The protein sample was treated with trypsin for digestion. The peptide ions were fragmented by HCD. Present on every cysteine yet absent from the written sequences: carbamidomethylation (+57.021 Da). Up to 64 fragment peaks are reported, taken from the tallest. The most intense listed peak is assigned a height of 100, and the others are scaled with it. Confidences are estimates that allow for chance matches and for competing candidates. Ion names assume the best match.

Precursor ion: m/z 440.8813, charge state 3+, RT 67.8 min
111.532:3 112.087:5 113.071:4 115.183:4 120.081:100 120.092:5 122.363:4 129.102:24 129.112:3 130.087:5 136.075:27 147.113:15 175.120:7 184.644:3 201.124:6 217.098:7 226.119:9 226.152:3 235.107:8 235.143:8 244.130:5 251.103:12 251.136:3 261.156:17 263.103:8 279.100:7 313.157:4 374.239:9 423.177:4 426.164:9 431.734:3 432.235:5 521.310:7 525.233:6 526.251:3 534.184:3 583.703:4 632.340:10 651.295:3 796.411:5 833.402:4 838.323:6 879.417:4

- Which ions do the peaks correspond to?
  147.113 -> y1 +K, 261.156 -> y2 +N, 374.239 -> y3 +L, 521.310 -> y4 +F, 263.103 -> b2 +FD, 426.164 -> b3 +Y, 525.233 -> b4 +V, 129.102 -> y1-H2O, 130.087 -> y1-NH3, 244.130 -> y2-NH3, 632.340 -> y5-NH3, 235.107 -> a2, 120.081 -> F immonium, 136.075 -> Y immonium

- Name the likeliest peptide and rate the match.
  FDYVM[Oxidation]QFLNK - 0.99